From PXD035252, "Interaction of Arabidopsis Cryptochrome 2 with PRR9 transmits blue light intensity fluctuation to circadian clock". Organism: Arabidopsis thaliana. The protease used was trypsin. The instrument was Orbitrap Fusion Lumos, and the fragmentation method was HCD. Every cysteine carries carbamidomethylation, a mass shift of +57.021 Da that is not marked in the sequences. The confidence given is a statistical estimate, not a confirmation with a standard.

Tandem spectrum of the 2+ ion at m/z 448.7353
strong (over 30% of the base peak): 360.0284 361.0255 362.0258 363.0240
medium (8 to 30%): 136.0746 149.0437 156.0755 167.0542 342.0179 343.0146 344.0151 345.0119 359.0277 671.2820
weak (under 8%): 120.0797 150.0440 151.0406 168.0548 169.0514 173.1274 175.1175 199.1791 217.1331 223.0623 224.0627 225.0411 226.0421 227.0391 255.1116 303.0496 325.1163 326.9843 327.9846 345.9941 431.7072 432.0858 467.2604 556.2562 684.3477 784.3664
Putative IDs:
1) NPFAPTLH - 35%
2) other - 65%
Ions assigned: y1 at 156.0755, y4 at 467.2604, Imm-F at 120.0797